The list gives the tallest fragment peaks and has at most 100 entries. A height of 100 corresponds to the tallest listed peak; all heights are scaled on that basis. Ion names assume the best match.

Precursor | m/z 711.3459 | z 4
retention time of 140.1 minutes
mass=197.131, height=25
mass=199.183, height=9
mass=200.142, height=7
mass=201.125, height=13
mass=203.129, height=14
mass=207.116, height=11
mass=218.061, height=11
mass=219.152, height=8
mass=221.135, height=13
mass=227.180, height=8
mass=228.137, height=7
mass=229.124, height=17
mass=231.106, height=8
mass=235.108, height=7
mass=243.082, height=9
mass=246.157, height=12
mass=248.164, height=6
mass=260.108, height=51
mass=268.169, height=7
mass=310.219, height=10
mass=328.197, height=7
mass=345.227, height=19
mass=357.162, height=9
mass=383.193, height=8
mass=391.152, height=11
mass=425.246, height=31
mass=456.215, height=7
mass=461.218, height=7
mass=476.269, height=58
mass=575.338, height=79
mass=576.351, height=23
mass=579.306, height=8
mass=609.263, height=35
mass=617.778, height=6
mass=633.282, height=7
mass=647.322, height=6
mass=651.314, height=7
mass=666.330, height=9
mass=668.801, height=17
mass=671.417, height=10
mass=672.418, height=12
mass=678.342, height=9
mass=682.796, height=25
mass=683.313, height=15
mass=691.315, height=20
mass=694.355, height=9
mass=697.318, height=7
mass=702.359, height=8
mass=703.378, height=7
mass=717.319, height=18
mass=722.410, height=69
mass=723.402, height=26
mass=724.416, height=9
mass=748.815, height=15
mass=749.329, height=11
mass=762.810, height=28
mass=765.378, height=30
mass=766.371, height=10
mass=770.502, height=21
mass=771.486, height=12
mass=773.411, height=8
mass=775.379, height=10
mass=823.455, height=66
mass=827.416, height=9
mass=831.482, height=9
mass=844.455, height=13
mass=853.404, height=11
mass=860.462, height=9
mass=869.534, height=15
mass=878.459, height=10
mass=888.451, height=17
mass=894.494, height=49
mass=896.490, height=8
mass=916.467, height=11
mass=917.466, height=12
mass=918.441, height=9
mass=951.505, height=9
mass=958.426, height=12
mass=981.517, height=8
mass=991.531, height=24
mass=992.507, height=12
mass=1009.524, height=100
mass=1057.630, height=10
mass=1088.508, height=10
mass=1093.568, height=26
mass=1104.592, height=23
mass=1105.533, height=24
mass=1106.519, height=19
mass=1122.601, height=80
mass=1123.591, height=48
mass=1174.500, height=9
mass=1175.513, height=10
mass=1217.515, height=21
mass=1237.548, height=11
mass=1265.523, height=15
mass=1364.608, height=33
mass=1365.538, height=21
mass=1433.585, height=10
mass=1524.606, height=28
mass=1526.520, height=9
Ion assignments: 197.131: int(PV), 243.082: b2-17, 246.157: y2, 260.108: b2, 328.197: y3-17, 345.227: y3, 357.162: int(C[+57.0215]PV), 391.152: b3, 476.269: y4, 575.338: y5, 609.263: b10(2+), 682.796: b11(2+), 722.410: y6, 762.810: b12(2+), 823.455: y7, 894.494: y8, 1009.524: y9, 1104.592: y10-18, 1122.601: y10, 1217.515: b10, 1524.606: b12
Suggested sequence: MQMFQLHGDEFC[+57.0215]PVLDATFVMVAR, probability 99%
Mods: carbamidomethylation on C12; Formula: C126H192N32O35S4; Precursor error: +15.3 ppm; Matched intensity: 44%; Source protein: Acyl-coenzyme A thioesterase 9, mitochondrial (ACOT9, Q9Y305); Residues: 183-206; Precursor neutral mass: 2841.354 Da; Residues the ladder does not order: M1-Q2, F4-E10, P13-V14, A23-R24

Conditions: Taxonomy: Homo sapiens. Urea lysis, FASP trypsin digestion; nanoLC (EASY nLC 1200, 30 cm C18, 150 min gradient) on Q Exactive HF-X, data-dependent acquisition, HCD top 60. Conditions of this sample: strain: HK-2; material: cells. enzyme=trypsin. Fragmentation: HCD.